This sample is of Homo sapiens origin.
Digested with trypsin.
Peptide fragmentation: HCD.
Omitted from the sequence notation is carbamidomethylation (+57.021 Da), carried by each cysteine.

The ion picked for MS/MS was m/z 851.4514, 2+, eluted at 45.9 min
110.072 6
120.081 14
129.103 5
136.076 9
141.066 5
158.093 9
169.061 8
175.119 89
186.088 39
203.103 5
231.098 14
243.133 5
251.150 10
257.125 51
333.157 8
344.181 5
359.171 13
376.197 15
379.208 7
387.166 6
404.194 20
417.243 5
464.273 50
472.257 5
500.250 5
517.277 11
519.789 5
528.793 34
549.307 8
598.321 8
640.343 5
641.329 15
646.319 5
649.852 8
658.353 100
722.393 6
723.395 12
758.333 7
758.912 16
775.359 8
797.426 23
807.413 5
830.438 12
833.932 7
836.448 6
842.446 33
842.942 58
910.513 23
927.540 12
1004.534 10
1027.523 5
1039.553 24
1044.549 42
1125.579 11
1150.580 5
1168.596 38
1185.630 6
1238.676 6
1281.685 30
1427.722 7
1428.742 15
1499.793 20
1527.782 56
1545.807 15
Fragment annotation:
120.081  immonium F
158.093  a2
169.061  b2-17
175.119  y1
186.088  b2
243.133  int(LE)
257.125  b3
333.157  int(NAF)
376.197  a4
387.166  b4-17
404.194  b4
417.243  y3
464.273  y8(2+)
500.250  b5-17
517.277  b5
519.789  y9-18(2+)
528.793  y9(2+)
640.343  y6-18
641.329  y6-17
646.319  b6
649.852  y11(2+)
658.353  y6
723.395  y12(2+)
758.333  b7-17
758.912  y13(2+)
775.359  b7
797.426  y7-17
807.413  y14-17(2+)
842.446  precursor-18(2+)
842.942  precursor-17(2+)
910.513  y8-17
927.540  y8
1027.523  b9-17
1039.553  y9-17
1044.549  b9
1168.596  y10-17
1185.630  y10
1281.685  y11-17
1428.742  y12-17
1499.793  y13-17
1527.782  b14
Ranking:
1. ANAFLEELRPGSLER	0.99
Calculated monoisotopic mass: 1700.8846 Da
Explained intensity: 84%
From protein: Coagulation factor VII (F7, P08709)
Taxon: Homo sapiens
Neutral mass: 1700.888 Da
Order taken from the database: A1-N2, L8-R9, P10-S12, L13-E14